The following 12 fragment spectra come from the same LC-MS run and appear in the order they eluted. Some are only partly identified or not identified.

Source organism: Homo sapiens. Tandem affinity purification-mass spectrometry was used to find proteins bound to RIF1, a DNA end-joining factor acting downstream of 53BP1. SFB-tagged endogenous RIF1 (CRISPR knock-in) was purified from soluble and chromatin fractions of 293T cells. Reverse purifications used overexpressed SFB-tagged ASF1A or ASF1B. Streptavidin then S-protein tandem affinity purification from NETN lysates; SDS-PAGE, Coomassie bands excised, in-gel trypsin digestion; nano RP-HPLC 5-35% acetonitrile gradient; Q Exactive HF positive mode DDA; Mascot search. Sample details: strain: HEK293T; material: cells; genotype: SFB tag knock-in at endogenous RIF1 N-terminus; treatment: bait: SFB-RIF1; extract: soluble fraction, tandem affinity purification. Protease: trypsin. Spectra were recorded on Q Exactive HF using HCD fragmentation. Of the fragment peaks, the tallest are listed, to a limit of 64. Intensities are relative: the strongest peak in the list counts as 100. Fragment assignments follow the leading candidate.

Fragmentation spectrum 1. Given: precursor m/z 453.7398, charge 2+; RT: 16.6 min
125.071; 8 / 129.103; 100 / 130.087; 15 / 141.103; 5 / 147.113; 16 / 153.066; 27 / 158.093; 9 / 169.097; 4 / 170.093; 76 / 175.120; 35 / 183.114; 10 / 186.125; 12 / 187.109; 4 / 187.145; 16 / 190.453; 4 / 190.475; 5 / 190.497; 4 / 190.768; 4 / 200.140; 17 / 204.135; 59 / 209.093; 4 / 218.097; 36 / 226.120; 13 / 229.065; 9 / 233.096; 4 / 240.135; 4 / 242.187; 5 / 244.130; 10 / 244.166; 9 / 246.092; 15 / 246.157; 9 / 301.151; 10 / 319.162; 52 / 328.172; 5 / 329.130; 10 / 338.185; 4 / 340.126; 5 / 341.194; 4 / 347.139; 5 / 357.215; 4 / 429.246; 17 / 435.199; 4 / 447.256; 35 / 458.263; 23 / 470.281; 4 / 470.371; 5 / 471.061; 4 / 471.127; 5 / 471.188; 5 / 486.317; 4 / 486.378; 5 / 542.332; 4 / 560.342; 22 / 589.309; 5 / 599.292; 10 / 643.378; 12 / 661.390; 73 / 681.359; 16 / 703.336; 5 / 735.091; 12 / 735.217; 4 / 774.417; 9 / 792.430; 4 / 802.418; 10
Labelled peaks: [(147.113, "y1"), (204.135, "y2"), (319.162, "y3"), (447.256, "y4"), (560.342, "y5"), (661.390, "y6"), (792.430, "y7"), (246.092, "b2"), (347.139, "b3"), (129.103, "y1-H2O"), (130.087, "y1-NH3"), (186.125, "y2-H2O"), (187.109, "y2-NH3"), (301.151, "y3-H2O"), (429.246, "y4-H2O"), (542.332, "y5-H2O"), (643.378, "y6-H2O"), (774.417, "y7-H2O"), (229.065, "b2-NH3"), (329.130, "b3-H2O"), (218.097, "a2"), (233.096, "int(MT)"), (242.187, "int(LK)"), (244.130, "int(KD)"), (357.215, "int(LKD)"), (458.263, "int(TLKD)")]
Shortlist:
  NMTLKDGK - 99%
Precursor mass error: +1.1 ppm | Share of listed intensity explained: 60% | Source protein: Methylcrotonoyl-CoA carboxylase subunit alpha, mitochondrial (MCCC1, Q96RQ3) | Observed mass: 905.465 Da

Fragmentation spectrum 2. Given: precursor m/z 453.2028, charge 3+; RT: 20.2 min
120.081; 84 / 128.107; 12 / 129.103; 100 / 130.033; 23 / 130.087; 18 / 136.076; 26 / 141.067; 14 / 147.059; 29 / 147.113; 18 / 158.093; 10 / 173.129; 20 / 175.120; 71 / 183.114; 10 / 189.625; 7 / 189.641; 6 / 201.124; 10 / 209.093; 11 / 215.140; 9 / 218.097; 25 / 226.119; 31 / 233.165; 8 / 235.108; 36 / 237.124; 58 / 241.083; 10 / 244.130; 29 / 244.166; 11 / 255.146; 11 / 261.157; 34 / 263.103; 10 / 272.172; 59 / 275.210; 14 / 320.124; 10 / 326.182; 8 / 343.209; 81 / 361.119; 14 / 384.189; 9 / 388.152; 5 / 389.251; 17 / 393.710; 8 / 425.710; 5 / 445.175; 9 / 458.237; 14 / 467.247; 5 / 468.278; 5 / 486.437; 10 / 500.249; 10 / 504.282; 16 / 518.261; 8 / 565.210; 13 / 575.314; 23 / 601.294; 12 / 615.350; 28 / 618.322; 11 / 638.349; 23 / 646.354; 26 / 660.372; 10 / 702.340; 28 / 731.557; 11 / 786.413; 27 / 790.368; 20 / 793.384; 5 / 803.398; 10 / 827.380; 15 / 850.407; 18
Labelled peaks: [(147.113, "y1"), (261.157, "y2"), (389.251, "y3"), (504.282, "y4"), (575.314, "y5"), (646.354, "y6"), (793.384, "y7"), (850.407, "y8"), (425.710, "y8++"), (361.119, "b3"), (565.210, "b5"), (129.103, "y1-H2O"), (130.087, "y1-NH3"), (244.130, "y2-NH3"), (786.413, "y8-CH4SO"), (393.710, "y8-CH4SO++"), (147.059, "a1"), (218.097, "a2"), (320.124, "int(DFG)"), (120.081, "imm(F)")]
Shortlist:
  C[+71.0371]ADFGM[+15.9949]AADKNK - 90%
Source protein: Propionyl-CoA carboxylase beta chain, mitochondrial (PCCB, P05166) | Observed mass: 1356.587 Da

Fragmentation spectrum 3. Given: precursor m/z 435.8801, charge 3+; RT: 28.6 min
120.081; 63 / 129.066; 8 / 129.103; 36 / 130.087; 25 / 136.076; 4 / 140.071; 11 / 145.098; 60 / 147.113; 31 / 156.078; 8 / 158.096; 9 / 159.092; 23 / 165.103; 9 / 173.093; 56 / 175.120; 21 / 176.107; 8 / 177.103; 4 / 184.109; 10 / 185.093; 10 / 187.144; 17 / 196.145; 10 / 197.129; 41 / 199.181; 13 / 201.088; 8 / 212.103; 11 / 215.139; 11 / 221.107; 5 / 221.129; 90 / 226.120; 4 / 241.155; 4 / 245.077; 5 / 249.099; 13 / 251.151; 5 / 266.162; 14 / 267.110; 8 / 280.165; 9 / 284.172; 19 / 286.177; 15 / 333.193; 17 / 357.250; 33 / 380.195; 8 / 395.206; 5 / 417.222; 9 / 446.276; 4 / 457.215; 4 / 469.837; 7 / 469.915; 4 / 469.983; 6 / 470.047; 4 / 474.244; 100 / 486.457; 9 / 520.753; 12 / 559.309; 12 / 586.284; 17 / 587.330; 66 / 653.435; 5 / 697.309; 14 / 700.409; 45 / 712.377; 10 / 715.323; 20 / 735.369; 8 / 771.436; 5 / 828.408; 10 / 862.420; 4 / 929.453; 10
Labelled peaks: [(147.113, "y1"), (284.172, "y2"), (586.284, "y4"), (715.323, "y5"), (828.408, "y6"), (929.453, "y7"), (129.103, "y1-H2O"), (130.087, "y1-NH3"), (266.162, "y2-H2O"), (395.206, "y3-NH3"), (697.309, "y5-H2O"), (520.753, "y8-NH3++"), (221.129, "a2"), (120.081, "imm(F)")]
Shortlist:
  TFQTLEC[+71.0371]QHK - 90%
Source protein: Telomere-associated protein RIF1 (RIF1, Q5UIP0) | Observed mass: 1304.618 Da
Further peaks fit a co-eluting peptide: TALLGGGQR, 2+, precursor 436.75. Ions: b2 173.093, y1 175.120, b3 286.177, y4 417.222, y5 474.244, y6 587.330, y7 700.409

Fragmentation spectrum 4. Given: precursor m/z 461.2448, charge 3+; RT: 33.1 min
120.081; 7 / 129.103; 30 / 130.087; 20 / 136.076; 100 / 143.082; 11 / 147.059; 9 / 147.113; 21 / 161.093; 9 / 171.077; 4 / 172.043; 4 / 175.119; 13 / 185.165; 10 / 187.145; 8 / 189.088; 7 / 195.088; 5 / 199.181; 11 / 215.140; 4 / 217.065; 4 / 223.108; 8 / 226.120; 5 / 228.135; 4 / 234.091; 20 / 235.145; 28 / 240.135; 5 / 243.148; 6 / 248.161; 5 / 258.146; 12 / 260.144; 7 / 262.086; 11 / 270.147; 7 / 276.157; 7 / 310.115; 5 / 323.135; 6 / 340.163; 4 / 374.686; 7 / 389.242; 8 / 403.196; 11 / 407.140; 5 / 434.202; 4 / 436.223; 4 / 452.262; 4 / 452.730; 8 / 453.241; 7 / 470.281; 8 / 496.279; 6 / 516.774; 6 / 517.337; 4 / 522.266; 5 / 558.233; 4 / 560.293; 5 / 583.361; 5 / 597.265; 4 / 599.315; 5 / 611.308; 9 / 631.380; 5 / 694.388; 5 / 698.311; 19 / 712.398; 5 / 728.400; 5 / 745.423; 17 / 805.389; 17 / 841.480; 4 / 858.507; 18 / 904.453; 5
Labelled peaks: [(147.113, "y1"), (276.157, "y2"), (389.242, "y3"), (517.337, "y4"), (631.380, "y5"), (745.423, "y6"), (858.507, "y7"), (516.774, "y8++"), (560.293, "y9++"), (129.103, "y1-H2O"), (130.087, "y1-NH3"), (258.146, "y2-H2O"), (728.400, "y6-NH3"), (841.480, "y7-NH3"), (235.145, "a2"), (228.135, "int(LN)"), (234.091, "int(SC[+71.0371]-CO)"), (243.148, "int(NK)"), (262.086, "int(SC[+71.0371])"), (136.076, "imm(Y)")]
Shortlist:
  VYSC[+71.0371]LNNKLEK - 90%
Source protein: Telomere-associated protein RIF1 (RIF1, Q5UIP0) | Observed mass: 1380.713 Da

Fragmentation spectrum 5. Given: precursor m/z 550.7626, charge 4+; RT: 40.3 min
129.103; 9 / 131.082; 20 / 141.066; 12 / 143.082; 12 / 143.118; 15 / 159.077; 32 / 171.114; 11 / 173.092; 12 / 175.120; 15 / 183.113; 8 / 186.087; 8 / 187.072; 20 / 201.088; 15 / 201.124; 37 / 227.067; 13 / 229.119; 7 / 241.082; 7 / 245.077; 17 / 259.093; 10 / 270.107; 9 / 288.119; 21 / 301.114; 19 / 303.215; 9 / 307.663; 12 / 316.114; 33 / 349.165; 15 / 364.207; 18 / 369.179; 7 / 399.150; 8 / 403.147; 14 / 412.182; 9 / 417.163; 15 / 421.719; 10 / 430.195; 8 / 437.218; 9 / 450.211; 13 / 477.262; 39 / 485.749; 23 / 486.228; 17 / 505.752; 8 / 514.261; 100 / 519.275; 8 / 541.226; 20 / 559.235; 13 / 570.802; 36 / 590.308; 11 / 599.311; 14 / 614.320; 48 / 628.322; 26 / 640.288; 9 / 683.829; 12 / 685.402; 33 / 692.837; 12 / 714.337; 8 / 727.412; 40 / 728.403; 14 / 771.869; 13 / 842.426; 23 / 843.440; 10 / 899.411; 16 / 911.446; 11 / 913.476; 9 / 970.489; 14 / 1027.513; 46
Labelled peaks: [(303.215, "y2"), (477.262, "y3"), (614.320, "y4"), (307.663, "y4++"), (727.412, "y5"), (364.207, "y5++"), (842.426, "y6"), (421.719, "y6++"), (913.476, "y7"), (970.489, "y8"), (485.749, "y8++"), (1027.513, "y9"), (514.261, "y9++"), (570.802, "y10++"), (628.322, "y11++"), (692.837, "y12++"), (771.869, "y14++"), (143.082, "b2"), (430.195, "b5"), (559.235, "b6"), (129.103, "y1-H2O"), (505.752, "y9-NH3++"), (683.829, "y12-H2O++"), (412.182, "b5-H2O"), (541.226, "b6-H2O"), (640.288, "b7-H2O"), (131.082, "int(TG-CO)"), (141.066, "int(TG-H2O)"), (143.118, "int(LG-CO)"), (159.077, "int(TG)"), (171.114, "int(LG)"), (173.092, "int(AT)"), (186.087, "int(GGA)"), (187.072, "int(GE)"), (201.088, "int(AE)"), (201.124, "int(EV-CO)"), (227.067, "int(ED-H2O)"), (229.119, "int(EV)"), (241.082, "int(EE-H2O)"), (245.077, "int(ED)"), (259.093, "int(EE)"), (270.107, "int(TGE-H2O)"), (288.119, "int(TGE)"), (301.114, "int(GGAD)"), (316.114, "int(GEE)"), (403.147, "int(SAED)"), (417.163, "int(TGEE)"), (437.218, "int(ADLH)")]
Shortlist:
  AATGEEVSAEDLGGADLHC[+71.0371]RK - 90%
Source protein: Methylcrotonoyl-CoA carboxylase beta chain, mitochondrial (MCCC2, Q9HCC0) | Observed mass: 2199.021 Da

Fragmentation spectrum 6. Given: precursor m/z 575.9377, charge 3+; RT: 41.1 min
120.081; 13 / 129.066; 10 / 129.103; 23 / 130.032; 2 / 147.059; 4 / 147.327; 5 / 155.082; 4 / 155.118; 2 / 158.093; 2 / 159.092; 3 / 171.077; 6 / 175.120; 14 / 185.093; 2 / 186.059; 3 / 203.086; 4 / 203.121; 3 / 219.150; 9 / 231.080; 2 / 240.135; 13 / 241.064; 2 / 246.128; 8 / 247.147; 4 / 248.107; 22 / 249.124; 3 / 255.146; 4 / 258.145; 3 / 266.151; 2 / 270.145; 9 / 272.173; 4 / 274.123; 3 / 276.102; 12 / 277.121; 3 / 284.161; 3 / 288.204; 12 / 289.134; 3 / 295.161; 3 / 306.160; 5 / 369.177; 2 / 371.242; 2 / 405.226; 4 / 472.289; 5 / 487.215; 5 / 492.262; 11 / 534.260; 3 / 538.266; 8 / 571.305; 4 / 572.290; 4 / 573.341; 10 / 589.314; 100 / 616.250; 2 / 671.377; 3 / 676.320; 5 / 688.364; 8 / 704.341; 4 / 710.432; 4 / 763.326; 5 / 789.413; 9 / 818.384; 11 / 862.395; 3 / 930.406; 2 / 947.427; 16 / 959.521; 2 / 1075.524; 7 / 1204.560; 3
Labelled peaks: [(175.120, "y1"), (306.160, "y2"), (405.226, "y3"), (492.262, "y4"), (589.314, "y5"), (295.161, "y5++"), (704.341, "y6"), (818.384, "y7"), (947.427, "y8"), (1075.524, "y9"), (538.266, "y9++"), (1204.560, "y10"), (676.320, "y11++"), (276.102, "b2"), (158.093, "y1-NH3"), (289.134, "y2-NH3"), (571.305, "y5-H2O"), (572.290, "y5-NH3"), (930.406, "y8-NH3"), (248.107, "a2"), (185.093, "int(PS)"), (240.135, "int(EK-H2O)"), (246.128, "int(C[+71.0371]V-CO)"), (249.124, "int(FE-CO)"), (258.145, "int(EK)"), (266.151, "int(PSV-H2O)"), (274.123, "int(C[+71.0371]V)"), (277.121, "int(FE)"), (284.161, "int(PSV)"), (487.215, "int(KEND)"), (534.260, "int(FEKE)"), (120.081, "imm(F)")]
Shortlist:
  TC[+71.0371]VFEKENDPSVMR - 90%
Source protein: Acetyl-CoA carboxylase 1 (ACACA, Q13085) | Observed mass: 1724.791 Da
Further peaks fit a co-eluting peptide: KGEKDIPGLTDTTVPR, 3+, precursor 576.32. Ions: y2 272.173, y3 371.242, y4 472.289, y5 573.341, b6 671.377, y6 688.364, y7 789.413, y9 959.521

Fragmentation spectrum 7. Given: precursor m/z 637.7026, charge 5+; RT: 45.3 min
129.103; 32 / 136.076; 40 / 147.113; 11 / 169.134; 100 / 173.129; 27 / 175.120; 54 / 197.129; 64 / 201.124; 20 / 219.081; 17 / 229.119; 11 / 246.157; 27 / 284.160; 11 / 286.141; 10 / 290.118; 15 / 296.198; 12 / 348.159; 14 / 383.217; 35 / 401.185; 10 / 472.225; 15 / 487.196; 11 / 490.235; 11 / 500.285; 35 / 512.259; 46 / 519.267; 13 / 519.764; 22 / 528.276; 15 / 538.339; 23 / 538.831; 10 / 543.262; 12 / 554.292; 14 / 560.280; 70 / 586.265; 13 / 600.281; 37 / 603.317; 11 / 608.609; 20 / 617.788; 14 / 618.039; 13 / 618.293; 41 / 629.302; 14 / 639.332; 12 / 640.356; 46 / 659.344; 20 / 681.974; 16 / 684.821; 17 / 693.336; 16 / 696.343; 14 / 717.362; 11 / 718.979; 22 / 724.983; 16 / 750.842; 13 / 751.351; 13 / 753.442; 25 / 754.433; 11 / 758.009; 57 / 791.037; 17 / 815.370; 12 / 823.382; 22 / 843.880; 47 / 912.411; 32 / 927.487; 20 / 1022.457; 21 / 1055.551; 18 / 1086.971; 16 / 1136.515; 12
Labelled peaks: [(175.120, "y1"), (246.157, "y2"), (383.217, "y3"), (512.259, "y4"), (640.356, "y5"), (753.442, "y6"), (927.487, "y7"), (1055.551, "y8"), (528.276, "y8++"), (629.302, "y10++"), (693.336, "y11++"), (815.370, "y13++"), (843.880, "y14++"), (912.411, "y15++"), (608.609, "y15+++"), (1022.457, "y17++"), (681.974, "y17+++"), (1086.971, "y18++"), (724.983, "y18+++"), (1136.515, "y19++"), (758.009, "y19+++"), (791.037, "y20+++"), (823.382, "y21+++"), (201.124, "b2"), (348.159, "b3"), (490.235, "b5"), (618.293, "b7"), (717.362, "b8"), (519.267, "y8-H2O++"), (519.764, "y8-NH3++"), (684.821, "y11-NH3++"), (284.160, "b3-CH4SO"), (401.185, "b4-H2O"), (472.225, "b5-H2O"), (543.262, "b6-H2O"), (554.292, "b7-CH4SO"), (600.281, "b7-H2O"), (173.129, "a2"), (169.134, "int(VP-CO)"), (197.129, "int(VP)"), (219.081, "int(M[+15.9949]A)"), (229.119, "int(VE)"), (286.141, "int(VEG)"), (290.118, "int(M[+15.9949]AA)"), (296.198, "int(VPV)"), (487.196, "int(EGYH)"), (136.076, "imm(Y)")]
Shortlist:
  SIM[+15.9949]AAAGVPVVEGYHGEDQSDQC[+71.0371]LKEHAR - 90%
Source protein: Methylcrotonoyl-CoA carboxylase subunit alpha, mitochondrial (MCCC1, Q96RQ3) | Observed mass: 3183.477 Da

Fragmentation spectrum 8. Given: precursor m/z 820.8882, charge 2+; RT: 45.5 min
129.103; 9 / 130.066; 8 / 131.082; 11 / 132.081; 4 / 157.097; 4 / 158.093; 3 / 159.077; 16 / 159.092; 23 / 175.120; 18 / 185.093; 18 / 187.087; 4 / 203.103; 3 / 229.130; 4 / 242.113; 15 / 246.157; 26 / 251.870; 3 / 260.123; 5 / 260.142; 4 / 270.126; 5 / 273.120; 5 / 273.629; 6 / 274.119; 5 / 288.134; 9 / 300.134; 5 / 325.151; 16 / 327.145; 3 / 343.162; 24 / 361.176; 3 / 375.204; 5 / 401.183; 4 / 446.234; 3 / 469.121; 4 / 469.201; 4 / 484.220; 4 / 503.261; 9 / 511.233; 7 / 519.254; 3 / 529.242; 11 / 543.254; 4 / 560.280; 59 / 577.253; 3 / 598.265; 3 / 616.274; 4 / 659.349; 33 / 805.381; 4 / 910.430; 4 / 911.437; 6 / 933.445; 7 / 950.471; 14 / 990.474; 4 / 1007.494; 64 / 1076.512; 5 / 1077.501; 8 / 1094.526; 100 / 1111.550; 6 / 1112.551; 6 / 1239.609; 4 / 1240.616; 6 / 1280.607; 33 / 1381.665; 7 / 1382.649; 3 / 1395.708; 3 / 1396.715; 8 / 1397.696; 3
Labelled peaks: none made
Shortlist: no peptide assigned
Observed mass: 1639.762 Da

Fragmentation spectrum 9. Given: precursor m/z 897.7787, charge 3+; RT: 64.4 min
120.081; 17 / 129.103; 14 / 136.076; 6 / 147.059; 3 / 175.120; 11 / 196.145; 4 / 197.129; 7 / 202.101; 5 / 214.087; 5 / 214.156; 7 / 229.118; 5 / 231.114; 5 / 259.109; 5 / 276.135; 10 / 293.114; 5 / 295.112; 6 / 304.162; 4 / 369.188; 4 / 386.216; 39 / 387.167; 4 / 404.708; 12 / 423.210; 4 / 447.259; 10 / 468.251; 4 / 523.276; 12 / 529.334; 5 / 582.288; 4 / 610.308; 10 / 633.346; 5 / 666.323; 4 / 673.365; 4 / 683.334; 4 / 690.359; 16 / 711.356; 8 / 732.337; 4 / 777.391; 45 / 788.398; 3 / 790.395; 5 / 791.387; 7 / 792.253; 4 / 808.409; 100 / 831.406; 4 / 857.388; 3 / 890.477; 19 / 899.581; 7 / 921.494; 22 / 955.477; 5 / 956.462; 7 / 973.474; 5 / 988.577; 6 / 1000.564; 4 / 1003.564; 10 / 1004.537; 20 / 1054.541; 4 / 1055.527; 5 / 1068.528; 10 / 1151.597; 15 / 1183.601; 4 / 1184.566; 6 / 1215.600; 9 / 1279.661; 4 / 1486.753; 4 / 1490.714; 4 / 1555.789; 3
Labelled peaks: [(175.120, "y1"), (386.216, "y3"), (523.276, "y4"), (610.308, "y5"), (711.356, "y6"), (808.409, "y7"), (404.708, "y7++"), (921.494, "y8"), (1068.528, "y9"), (1215.600, "y10"), (1490.714, "y12"), (973.474, "b8"), (369.188, "y3-NH3"), (790.395, "y7-H2O"), (791.387, "y7-NH3"), (1004.537, "y9-CH4SO"), (1151.597, "y10-CH4SO"), (1279.661, "y11-CH4SO"), (468.251, "b4-NH3"), (582.288, "b5-NH3"), (683.334, "b6-NH3"), (857.388, "b7-NH3"), (955.477, "b8-H2O"), (956.462, "b8-NH3"), (1054.541, "b9-H2O"), (1055.527, "b9-NH3"), (1184.566, "b10-NH3"), (666.323, "b11-NH3++"), (214.156, "a2"), (229.118, "int(VE)"), (276.135, "int(FQ)"), (295.112, "int(FM[+15.9949])"), (120.081, "imm(F)")]
Shortlist:
  QLKDNTC[+71.0371]VVEFQFM[+15.9949]LPTSHPNR - 90%
Source protein: Acetyl-CoA carboxylase 1 (ACACA, Q13085) | Observed mass: 2690.314 Da

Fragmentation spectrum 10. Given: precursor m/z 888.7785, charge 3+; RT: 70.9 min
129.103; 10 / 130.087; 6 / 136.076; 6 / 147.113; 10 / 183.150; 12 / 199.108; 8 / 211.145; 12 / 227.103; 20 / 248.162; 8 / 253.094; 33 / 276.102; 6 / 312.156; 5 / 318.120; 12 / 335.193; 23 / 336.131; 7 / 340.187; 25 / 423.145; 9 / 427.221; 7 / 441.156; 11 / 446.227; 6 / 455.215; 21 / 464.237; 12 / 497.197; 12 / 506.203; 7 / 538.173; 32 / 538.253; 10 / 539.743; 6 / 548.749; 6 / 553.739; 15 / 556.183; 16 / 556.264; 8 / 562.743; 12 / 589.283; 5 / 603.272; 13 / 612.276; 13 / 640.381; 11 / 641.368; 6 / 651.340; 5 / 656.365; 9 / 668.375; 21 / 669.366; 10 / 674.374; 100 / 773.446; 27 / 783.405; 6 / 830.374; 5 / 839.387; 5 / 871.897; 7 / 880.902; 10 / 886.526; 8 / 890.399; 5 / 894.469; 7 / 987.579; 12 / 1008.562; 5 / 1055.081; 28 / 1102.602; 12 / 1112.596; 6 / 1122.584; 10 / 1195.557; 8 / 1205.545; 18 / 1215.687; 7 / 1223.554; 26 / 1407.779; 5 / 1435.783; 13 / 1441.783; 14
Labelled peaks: [(147.113, "y1"), (248.162, "y2"), (335.193, "y3"), (464.237, "y4"), (674.374, "y6"), (773.446, "y7"), (886.526, "y8"), (987.579, "y9"), (1102.602, "y10"), (1215.687, "y11"), (1441.783, "y13"), (1055.081, "y19++"), (1112.596, "y20++"), (441.156, "b3"), (556.183, "b4"), (506.203, "b8++"), (562.743, "b9++"), (1223.554, "b10"), (612.276, "b10++"), (839.387, "b14++"), (129.103, "y1-H2O"), (130.087, "y1-NH3"), (446.227, "y4-H2O"), (656.365, "y6-H2O"), (423.145, "b3-H2O"), (538.173, "b4-H2O"), (318.120, "b5-H2O++"), (497.197, "b8-H2O++"), (553.739, "b9-H2O++"), (1205.545, "b10-H2O"), (603.272, "b10-H2O++"), (830.374, "b14-H2O++"), (880.902, "b15-H2O++"), (276.102, "a2"), (1195.557, "a10"), (183.150, "int(PL-CO)"), (199.108, "int(PE-CO)"), (211.145, "int(PL)"), (227.103, "int(PE)"), (253.094, "int(HD)"), (340.187, "int(PEL)"), (427.221, "int(PLES)"), (455.215, "int(PELD)"), (556.264, "int(PELDT)"), (668.375, "int(PSDRLV)")]
Shortlist:
  EC[+71.0371]HDPSDRLVPELDTIVPLESTK - 90%
Source protein: Propionyl-CoA carboxylase beta chain, mitochondrial (PCCB, P05166) | Observed mass: 2663.314 Da

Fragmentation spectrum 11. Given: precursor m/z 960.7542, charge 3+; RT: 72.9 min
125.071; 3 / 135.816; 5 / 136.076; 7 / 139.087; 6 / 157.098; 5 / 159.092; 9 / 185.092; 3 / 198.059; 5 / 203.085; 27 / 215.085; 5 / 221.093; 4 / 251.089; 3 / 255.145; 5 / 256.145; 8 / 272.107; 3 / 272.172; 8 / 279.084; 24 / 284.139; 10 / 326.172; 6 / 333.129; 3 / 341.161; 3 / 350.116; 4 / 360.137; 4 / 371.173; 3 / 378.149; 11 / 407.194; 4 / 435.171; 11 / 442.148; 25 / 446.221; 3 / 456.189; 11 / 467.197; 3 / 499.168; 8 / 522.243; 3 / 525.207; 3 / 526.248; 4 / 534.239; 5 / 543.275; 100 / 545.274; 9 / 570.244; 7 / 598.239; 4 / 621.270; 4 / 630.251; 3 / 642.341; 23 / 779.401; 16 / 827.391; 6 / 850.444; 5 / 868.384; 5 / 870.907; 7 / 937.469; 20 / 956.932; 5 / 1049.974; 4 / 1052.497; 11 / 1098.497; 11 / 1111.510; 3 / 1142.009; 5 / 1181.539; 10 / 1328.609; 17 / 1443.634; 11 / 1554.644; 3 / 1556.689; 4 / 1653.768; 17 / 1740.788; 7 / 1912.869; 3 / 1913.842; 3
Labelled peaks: [(272.172, "y2"), (446.221, "y3"), (543.275, "y4"), (642.341, "y5"), (779.401, "y6"), (850.444, "y7"), (937.469, "y8"), (1052.497, "y9"), (1181.539, "y10"), (1328.609, "y11"), (1443.634, "y12"), (1653.768, "y14"), (827.391, "y14++"), (870.907, "y15++"), (1912.869, "y17"), (956.932, "y17++"), (1049.974, "y18++"), (1098.497, "y19++"), (1142.009, "y20++"), (279.084, "b2"), (442.148, "b3"), (499.168, "b4"), (598.239, "b5"), (255.145, "y2-NH3"), (526.248, "y4-NH3"), (215.085, "b2-CH4SO"), (378.149, "b3-CH4SO"), (435.171, "b4-CH4SO"), (534.239, "b5-CH4SO"), (621.270, "b6-CH4SO"), (251.089, "a2"), (570.244, "a5"), (157.098, "int(GV)"), (185.092, "int(SP)"), (221.093, "int(YG)"), (256.145, "int(PW-CO)"), (272.107, "int(PC[+71.0371])"), (284.139, "int(PW)"), (326.172, "int(PID)"), (341.161, "int(PWG)"), (371.173, "int(SPW)"), (407.194, "int(YGVS)"), (456.189, "int(PWGD)"), (467.197, "int(M[+15.9949]YGV)"), (136.076, "imm(Y)"), (159.092, "imm(W)")]
Shortlist:
  MM[+15.9949]YGVSPWGDSPIDFEDSAHVPC[+71.0371]PR - 50%
  M[+15.9949]MYGVSPWGDSPIDFEDSAHVPC[+71.0371]PR - 40%
Source protein: Acetyl-CoA carboxylase 1 (ACACA, Q13085) | Observed mass: 2879.241 Da

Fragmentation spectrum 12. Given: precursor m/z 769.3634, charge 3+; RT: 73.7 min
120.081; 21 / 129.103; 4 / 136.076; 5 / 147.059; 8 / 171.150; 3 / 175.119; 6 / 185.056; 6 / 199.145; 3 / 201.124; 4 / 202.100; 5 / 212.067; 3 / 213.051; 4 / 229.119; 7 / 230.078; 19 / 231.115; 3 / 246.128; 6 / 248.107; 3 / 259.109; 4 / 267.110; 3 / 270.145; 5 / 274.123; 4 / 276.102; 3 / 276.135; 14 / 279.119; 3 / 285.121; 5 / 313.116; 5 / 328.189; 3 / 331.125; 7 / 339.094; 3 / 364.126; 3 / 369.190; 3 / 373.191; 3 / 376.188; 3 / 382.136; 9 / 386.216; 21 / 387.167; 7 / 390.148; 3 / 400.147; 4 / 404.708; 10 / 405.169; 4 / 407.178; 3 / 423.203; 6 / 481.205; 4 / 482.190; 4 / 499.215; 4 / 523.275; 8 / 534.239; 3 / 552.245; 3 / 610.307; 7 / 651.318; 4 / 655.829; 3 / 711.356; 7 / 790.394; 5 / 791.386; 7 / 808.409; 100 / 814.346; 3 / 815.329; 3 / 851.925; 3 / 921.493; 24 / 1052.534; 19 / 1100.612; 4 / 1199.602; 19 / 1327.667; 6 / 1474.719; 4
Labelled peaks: [(175.119, "y1"), (386.216, "y3"), (523.275, "y4"), (610.307, "y5"), (711.356, "y6"), (808.409, "y7"), (404.708, "y7++"), (921.493, "y8"), (1052.534, "y9"), (1199.602, "y10"), (1327.667, "y11"), (1474.719, "y12"), (851.925, "y14++"), (230.078, "b2"), (331.125, "b3"), (369.190, "y3-NH3"), (790.394, "y7-H2O"), (791.386, "y7-NH3"), (212.067, "b2-H2O"), (213.051, "b2-NH3"), (313.116, "b3-H2O"), (814.346, "b7-H2O"), (815.329, "b7-NH3"), (171.150, "int(VV-CO)"), (199.145, "int(VV)"), (201.124, "int(VE-CO)"), (229.119, "int(VE)"), (246.128, "int(C[+71.0371]V-CO)"), (248.107, "int(TC[+71.0371]-CO)"), (274.123, "int(C[+71.0371]V)"), (276.102, "int(TC[+71.0371])"), (276.135, "int(FQ)"), (279.119, "int(FM)"), (328.189, "int(VVE)"), (373.191, "int(C[+71.0371]VV)"), (376.188, "int(VEF)"), (390.148, "int(NTC[+71.0371])"), (407.178, "int(QFM)"), (423.203, "int(FQF)"), (552.245, "int(EFQF)"), (120.081, "imm(F)")]
Shortlist:
  DNTC[+71.0371]VVEFQFMLPTSHPNR - 90%
Source protein: Acetyl-CoA carboxylase 1 (ACACA, Q13085) | Observed mass: 2305.068 Da